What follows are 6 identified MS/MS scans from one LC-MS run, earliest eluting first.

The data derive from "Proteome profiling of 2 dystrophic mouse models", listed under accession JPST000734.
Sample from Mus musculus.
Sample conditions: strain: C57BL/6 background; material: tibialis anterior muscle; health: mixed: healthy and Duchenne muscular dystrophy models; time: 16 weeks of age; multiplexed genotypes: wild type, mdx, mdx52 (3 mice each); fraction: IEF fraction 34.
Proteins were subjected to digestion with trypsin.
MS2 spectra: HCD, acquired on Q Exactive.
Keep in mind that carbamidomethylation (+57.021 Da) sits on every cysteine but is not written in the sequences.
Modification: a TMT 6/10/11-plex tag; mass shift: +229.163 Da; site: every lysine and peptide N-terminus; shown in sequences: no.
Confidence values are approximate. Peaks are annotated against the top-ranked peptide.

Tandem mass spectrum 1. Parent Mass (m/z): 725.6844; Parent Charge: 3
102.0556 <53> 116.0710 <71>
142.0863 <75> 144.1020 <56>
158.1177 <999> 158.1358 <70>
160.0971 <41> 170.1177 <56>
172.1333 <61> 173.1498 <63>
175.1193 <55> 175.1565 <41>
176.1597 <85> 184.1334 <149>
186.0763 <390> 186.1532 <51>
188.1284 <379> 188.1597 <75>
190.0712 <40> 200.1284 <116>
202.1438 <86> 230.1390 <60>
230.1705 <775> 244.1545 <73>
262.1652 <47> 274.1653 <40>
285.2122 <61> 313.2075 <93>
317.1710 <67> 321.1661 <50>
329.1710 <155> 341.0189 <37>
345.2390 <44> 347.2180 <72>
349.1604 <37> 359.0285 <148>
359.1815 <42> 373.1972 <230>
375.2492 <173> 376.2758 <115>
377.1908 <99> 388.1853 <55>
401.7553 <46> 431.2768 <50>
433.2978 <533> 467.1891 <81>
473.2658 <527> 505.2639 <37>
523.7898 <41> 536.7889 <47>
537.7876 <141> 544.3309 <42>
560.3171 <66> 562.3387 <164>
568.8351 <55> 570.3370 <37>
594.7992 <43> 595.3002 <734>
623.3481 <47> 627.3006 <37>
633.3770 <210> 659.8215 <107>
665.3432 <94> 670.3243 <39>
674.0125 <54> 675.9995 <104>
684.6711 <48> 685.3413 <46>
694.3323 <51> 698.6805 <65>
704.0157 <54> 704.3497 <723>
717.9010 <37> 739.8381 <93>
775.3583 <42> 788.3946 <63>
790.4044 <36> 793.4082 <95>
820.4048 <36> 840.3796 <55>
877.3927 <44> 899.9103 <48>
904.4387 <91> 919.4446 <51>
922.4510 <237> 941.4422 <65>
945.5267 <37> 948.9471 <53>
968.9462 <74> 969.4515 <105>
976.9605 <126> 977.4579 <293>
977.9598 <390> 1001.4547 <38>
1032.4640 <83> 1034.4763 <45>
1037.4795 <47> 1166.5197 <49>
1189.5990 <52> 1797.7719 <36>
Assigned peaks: 376.2758 y1 +K, 433.2978 y2 +G, 562.3387 y3 +E, 633.3770 y4 +A, 793.4082 y5 +C, 922.4510 y6 +E, 1037.4795 y7 +D, 1166.5197 y8 +E, 505.2639 b4(2+), 627.3006 b6(2+) +ED, 544.3309 y3-18, 904.4387 y6-18, 945.5267 b4-64, 1189.5990 b6-64, 704.3497 parent-64(3+), 102.0556 imm E, 230.1705 intact tag
Likeliest peptide: M(+15.99)CKDEDECAEGK (0.90)
Organism: Mus musculus | Precursor neutral mass: 2174.031 Da | Order not shown by the fragments: M1-D4

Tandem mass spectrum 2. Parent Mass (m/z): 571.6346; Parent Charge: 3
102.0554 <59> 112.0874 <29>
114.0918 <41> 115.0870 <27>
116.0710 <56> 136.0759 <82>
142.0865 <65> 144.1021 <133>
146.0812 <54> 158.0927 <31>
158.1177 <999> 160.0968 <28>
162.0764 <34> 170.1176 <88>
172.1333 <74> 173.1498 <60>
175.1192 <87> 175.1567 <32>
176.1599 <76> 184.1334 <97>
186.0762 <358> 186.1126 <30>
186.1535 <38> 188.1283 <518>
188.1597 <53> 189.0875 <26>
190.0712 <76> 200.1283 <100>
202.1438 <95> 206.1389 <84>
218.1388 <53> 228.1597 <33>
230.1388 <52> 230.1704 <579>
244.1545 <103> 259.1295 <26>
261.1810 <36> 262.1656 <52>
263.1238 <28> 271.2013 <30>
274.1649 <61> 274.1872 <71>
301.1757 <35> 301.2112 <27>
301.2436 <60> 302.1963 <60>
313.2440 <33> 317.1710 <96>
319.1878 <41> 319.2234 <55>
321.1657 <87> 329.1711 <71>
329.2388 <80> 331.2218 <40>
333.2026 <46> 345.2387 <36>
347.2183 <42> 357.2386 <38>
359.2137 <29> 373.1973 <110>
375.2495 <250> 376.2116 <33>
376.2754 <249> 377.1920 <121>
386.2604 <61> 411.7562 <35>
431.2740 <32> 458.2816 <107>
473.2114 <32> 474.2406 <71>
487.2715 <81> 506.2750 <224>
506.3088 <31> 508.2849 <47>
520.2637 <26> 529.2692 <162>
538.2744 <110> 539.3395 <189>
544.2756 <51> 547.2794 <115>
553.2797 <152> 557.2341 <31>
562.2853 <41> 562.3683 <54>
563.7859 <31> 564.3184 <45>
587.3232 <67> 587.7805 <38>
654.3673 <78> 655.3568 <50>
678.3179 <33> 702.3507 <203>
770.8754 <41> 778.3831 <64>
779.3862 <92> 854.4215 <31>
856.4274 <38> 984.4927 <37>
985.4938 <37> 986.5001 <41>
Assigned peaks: 376.2754 y1 +K, 539.3395 y2 +Y, 654.3673 y3 +D, 506.2750 y6(2+) +SNR, 563.7859 y7(2+) +D, 329.2388 b1 +V, 458.2816 b2 +E, 587.3232 b3 +E, 702.3507 b4 +D, 587.7805 b8(2+), 301.2436 a1, 102.0554 imm E, 112.0874 imm R-17, 136.0759 imm Y, 230.1704 intact tag
Likeliest peptide: VEEDSNRDYK (0.99)
Organism: Mus musculus | Precursor neutral mass: 1711.882 Da | Order not shown by the fragments: S5-R7

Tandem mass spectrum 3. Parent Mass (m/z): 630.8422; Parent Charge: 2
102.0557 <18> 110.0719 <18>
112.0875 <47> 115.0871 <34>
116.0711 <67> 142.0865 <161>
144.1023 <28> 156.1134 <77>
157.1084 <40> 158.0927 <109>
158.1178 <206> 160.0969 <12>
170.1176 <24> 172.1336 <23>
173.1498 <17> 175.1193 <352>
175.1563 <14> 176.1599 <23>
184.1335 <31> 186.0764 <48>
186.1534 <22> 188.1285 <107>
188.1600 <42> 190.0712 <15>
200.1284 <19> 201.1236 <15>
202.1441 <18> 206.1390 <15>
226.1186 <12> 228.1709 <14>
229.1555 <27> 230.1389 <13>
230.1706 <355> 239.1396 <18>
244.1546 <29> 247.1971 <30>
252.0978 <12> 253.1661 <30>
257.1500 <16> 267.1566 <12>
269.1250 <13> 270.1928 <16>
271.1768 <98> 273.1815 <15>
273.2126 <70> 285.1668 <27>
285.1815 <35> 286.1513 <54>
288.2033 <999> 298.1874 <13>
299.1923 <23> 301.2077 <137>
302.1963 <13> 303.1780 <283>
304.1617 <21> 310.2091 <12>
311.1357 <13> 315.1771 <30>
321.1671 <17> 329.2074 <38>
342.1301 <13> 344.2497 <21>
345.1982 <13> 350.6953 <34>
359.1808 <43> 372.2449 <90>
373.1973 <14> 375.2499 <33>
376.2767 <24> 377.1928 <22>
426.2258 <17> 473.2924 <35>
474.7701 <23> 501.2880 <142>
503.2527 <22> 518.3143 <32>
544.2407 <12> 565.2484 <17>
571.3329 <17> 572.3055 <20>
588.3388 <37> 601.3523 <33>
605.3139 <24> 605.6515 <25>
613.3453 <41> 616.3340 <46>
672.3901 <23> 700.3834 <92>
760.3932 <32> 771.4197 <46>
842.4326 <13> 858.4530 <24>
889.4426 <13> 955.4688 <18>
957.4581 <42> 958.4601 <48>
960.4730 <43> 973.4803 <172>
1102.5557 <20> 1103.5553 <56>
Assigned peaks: 175.1193 y1 +R, 288.2033 y2 +L, 760.3932 y7, 889.4426 y8 +E, 960.4730 y9 +A, 301.2077 b1 +A, 372.2449 b2 +A, 501.2880 b3 +E, 700.3834 b5 +QA, 771.4197 b6 +A, 858.4530 b7 +S, 973.4803 b8 +D, 157.1084 y1-18, 158.0927 y1-17, 270.1928 y2-18, 271.1768 y2-17, 955.4688 b8-18, 273.2126 a1, 344.2497 a2, 473.2924 a3, 672.3901 a5, 102.0557 imm E, 112.0875 imm R-17, 230.1706 intact tag
Likeliest peptide: AAEQAASDLR (0.99)
Organism: Mus musculus | Precursor neutral mass: 1259.670 Da | Order not shown by the fragments: Q4-A5

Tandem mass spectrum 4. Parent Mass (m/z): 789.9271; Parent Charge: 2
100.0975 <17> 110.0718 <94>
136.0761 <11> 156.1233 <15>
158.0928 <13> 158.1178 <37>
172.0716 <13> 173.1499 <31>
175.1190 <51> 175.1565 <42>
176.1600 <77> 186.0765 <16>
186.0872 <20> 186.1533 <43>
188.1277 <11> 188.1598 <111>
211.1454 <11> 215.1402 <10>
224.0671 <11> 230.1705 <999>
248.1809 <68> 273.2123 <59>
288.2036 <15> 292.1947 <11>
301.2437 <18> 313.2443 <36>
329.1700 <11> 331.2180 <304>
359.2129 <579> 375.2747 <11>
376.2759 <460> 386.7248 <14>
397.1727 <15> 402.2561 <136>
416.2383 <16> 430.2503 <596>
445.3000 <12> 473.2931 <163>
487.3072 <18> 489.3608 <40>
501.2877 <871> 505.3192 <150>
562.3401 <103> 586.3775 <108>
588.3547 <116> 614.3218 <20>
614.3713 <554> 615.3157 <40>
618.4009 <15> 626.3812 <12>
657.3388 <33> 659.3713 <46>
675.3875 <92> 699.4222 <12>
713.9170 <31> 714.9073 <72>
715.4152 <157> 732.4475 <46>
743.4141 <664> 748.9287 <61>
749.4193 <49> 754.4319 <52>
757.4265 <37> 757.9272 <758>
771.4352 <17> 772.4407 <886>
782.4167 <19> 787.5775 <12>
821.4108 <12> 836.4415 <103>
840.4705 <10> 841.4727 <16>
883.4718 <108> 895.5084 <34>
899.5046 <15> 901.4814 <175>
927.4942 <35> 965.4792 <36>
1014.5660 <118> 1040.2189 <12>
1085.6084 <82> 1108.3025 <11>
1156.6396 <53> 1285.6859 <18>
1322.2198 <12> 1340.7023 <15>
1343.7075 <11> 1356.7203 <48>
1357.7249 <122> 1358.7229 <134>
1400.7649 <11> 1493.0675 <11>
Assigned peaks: 376.2759 y1 +K, 505.3192 y2 +E, 836.4415 y5 +PSM(+15.99), 965.4792 y6 +E, 359.2129 b1 +E, 430.2503 b2 +A, 501.2877 b3 +A, 614.3713 b4 +L, 743.4141 b5 +E, 840.4705 b6 +P, 927.4942 b7 +S, 487.3072 y2-18, 588.3547 y3-64, 675.3875 y4-64, 772.4407 y5-64, 901.4814 y6-64, 1014.5660 y7-64, 1085.6084 y8-64, 1156.6396 y9-64, 331.2180 a1, 402.2561 a2, 473.2931 a3, 586.3775 a4, 715.4152 a5, 899.5046 a7, 757.9272 parent-64(2+), 230.1705 intact tag
Likeliest peptide: EAALEPSM(+15.99)EK (0.99)
Organism: Mus musculus | Precursor neutral mass: 1577.840 Da | Order not shown by the fragments: none

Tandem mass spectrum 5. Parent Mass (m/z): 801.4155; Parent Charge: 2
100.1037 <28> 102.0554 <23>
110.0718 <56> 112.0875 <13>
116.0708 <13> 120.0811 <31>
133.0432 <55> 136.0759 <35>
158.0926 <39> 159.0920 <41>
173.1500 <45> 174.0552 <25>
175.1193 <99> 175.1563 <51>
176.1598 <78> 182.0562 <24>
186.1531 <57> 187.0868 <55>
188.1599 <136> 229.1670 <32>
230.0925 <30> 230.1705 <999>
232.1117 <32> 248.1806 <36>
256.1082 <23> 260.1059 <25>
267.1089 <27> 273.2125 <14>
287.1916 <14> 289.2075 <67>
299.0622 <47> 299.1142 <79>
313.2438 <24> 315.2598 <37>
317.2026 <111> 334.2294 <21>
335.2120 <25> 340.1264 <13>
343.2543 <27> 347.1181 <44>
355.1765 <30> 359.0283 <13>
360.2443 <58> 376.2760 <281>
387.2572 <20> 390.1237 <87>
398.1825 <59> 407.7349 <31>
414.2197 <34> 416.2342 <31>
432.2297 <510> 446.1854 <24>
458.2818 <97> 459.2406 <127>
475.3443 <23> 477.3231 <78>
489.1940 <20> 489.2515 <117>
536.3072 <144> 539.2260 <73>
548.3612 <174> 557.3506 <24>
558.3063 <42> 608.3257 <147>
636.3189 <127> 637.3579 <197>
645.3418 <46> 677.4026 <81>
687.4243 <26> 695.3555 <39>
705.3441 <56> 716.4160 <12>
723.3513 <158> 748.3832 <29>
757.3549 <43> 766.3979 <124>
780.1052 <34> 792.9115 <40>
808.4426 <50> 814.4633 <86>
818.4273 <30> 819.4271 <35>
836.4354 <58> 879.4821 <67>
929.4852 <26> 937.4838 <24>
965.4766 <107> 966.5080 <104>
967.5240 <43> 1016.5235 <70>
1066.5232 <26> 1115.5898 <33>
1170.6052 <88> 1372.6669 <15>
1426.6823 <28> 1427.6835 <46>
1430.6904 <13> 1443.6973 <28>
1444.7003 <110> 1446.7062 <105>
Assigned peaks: 376.2760 y1 +K, 536.3072 y2 +C, 637.3579 y3 +T, 766.3979 y4 +E, 879.4821 y5 +I, 966.5080 y6 +S, 1170.6052 y8 +GF, 317.2026 b1 +S, 432.2297 b2 +D, 489.2515 b3 +G, 636.3189 b4 +F, 723.3513 b5 +S, 836.4354 b6 +I, 965.4766 b7 +E, 1066.5232 b8 +T, 748.3832 y4-18, 414.2197 b2-18, 705.3441 b5-18, 818.4273 b6-18, 289.2075 a1, 608.3257 a4, 695.3555 a5, 808.4426 a6, 937.4838 a7, 102.0554 imm E, 120.0811 imm F, 133.0432 imm C(cam), 230.1705 intact tag
Likeliest peptide: SDGFSIETCK (0.99)
Organism: Mus musculus | Precursor neutral mass: 1600.816 Da | Order not shown by the fragments: none

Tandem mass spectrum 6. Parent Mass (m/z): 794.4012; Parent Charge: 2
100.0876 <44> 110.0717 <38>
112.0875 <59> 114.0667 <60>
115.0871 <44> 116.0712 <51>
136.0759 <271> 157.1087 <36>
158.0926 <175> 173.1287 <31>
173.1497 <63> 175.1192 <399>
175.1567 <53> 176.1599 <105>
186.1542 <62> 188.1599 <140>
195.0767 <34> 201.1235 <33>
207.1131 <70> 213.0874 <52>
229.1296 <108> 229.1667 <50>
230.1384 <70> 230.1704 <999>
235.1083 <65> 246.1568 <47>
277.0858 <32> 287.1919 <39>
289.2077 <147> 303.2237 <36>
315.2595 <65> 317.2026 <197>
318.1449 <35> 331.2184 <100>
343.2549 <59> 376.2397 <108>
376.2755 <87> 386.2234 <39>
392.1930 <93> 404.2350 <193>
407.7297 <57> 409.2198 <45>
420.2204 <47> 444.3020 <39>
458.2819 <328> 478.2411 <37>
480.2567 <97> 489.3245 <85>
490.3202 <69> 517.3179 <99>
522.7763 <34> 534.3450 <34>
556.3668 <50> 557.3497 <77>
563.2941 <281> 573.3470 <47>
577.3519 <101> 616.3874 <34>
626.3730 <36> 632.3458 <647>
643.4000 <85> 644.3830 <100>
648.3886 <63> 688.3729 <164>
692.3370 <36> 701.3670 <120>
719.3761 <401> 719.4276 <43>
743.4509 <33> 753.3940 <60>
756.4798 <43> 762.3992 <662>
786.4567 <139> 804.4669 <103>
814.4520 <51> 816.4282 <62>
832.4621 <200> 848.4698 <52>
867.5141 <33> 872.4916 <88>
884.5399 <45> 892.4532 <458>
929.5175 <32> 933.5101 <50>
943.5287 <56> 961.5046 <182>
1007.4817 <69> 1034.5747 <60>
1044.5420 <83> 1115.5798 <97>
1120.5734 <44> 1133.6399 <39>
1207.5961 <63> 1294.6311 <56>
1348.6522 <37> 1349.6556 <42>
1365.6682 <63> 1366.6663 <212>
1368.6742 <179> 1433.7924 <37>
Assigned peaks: 175.1192 y1 +R, 246.1568 y2 +A, 409.2198 y3 +Y, 480.2567 y4 +A, 317.2026 b1 +S, 404.2350 b2 +S, 517.3179 b3 +L, 632.3458 b4 +D, 719.3761 b5 +S, 832.4621 b6 +I, 961.5046 b7 +E, 157.1087 y1-18, 158.0926 y1-17, 229.1296 y2-17, 392.1930 y3-17, 563.2941 y5-64, 692.3370 y6-64, 892.4532 y8-64, 1007.4817 y9-64, 1207.5961 y11-64, 386.2234 b2-18, 701.3670 b5-18, 814.4520 b6-18, 1044.5420 b8-64, 1115.5798 b9-64, 289.2077 a1, 376.2397 a2, 489.3245 a3, 804.4669 a6, 933.5101 a7, 762.3992 parent-64(2+), 112.0875 imm R-17, 136.0759 imm Y, 230.1704 intact tag
Likeliest peptide: SSLDSIEM(+15.99)AYAR (0.99)
Organism: Mus musculus | Precursor neutral mass: 1586.788 Da | Order not shown by the fragments: none